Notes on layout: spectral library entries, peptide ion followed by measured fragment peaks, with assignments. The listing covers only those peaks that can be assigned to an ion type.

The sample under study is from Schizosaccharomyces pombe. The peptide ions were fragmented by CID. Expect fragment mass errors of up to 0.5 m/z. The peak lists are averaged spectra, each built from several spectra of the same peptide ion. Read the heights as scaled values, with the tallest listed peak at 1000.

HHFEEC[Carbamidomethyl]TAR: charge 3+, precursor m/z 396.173
175.1 <76> [y1] 246.2 <103> [y2] 254.2 <80> [y4++] 275.2 <269> [b2] 276.2 <269> [b4++] 340.6 <433> [b5++] 347.3 <326> [y3] 383.6 <137> [y6++]
390.2 <1000> [precursor-H2O+++] 404.2 <61> [b3-H2O] 420.9 <275> [b6++] 456.7 <56> [y7++] 507.2 <342> [y4 or b8++] 551.3 <106> [b4] 636.3 <150> [y5] 680.2 <67> [b5]
Confidence: 0.99

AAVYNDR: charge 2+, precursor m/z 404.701
143.1 <113> [b2] 175.2 <90> [y1] 242.2 <156> [b3] 290.2 <42> [y2] 333.7 <759> [y5++] 369.4 <107> [y6++] 386.2 <221> [y3-H2O] 387.2 <275> [b4-H2O or y3-NH3]
567.3 <1000> [y4] 568.3 <65> [y4 M+1] 606.3 <99> [a6] 666.4 <847> [y5] 667.4 <51> [y5 M+1]
Confidence: 0.98

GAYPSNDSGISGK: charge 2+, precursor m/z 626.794
291.2 <73> [y3] 461.3 <16> [y5] 481.2 <1000> [y10++] 562.9 <594> [y11++] 590.2 <36> [b6] 617.5 <108> [precursor-H2O++] 663.3 <33> [y7] 705.4 <23> [b7]
864.4 <43> [y9] 943.4 <16> [y10-H2O] 945.4 <29> [b10-NH3] 961.3 <705> [y10]
Confidence: 0.99

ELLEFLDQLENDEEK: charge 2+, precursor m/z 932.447
520.2 <251> [y4] 614.4 <213> [b5-H2O] 634.3 <610> [y5] 745.4 <371> [b6] 746.4 <194> [b6 M+1] 763.3 <812> [y6] 811.6 <249> [y13++] 860.5 <200> [b7]
876.2 <711> [y7] 988.5 <250> [b8] 1004.6 <222> [y8] 1083.5 <256> [b9-H2O] 1101.6 <402> [b9] 1102.5 <195> [b9 M+1] 1119.5 <1000> [y9] 1120.5 <286> [y9 M+1]
1232.5 <459> [y10] 1379.6 <513> [y11] 1588.7 <174> [b13] 1717.8 <261> [b14]
Confidence: 0.99